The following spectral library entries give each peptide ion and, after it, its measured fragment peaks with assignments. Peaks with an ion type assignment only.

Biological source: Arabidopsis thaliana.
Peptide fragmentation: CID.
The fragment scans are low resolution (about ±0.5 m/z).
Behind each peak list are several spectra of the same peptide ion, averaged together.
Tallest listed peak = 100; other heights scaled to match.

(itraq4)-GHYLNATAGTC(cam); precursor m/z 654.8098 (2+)
280.14 3 y2
337.19 4 y3
390.24 5 y4-H2O
408.21 3 y4
502.27 4 b3
509.17 8 y5
510.18 2 y5 iso1
515.42 10 b9++
556.92 24 b10-H2O++
565.92 15 b10++
580.31 5 y6
581.33 1 y6 iso1
615.36 8 b4
616.26 3 b4 iso1
645.93 100 precursor-H2O++
694.36 4 y7
729.46 9 b5
730.39 1 b5 iso1
800.46 13 b6
801.44 4 b6 iso1
807.45 3 y8
883.49 9 b7-H2O
901.42 7 b7
902.56 3 b7 iso1
954.51 7 b8-H2O
972.53 13 b8
973.60 6 b8 iso1
1029.49 5 b9
1030.55 3 b9 iso1
1112.63 4 b10-H2O
1130.59 5 b10
1131.54 2 b10 iso1
Chance of being right: 99%

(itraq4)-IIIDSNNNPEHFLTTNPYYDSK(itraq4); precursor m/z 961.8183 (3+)
371.47 7 b2
378.31 20 y2
484.38 12 b3
493.33 8 y3
599.40 35 b4
600.41 7 b4 iso1
656.41 9 y4
696.25 38 b11++
770.09 80 b12++
826.65 79 b13++
868.03 42 b14-H2O++
897.47 8 b7-NH3
914.58 10 b7
916.47 100 y6
917.47 40 y6 iso1
927.41 8 b15++
928.54 27 y14++
984.72 70 b16++
1011.49 8 b8-NH3
1028.55 18 b8
1029.56 13 b8 iso1
1030.48 31 y7
1031.61 17 y7 iso1
1131.54 29 y8
1132.51 10 y8 iso1
1142.91 31 y18++
1200.86 28 y19++
1232.55 40 y9
1233.65 17 y9 iso1
1253.83 30 b20++
1257.34 31 y20++
1313.93 37 y21++
1345.82 25 y10
1346.71 14 y10 iso1
1492.74 16 y11
1493.79 12 y11 iso1
1629.83 6 y12
Chance of being right: 99%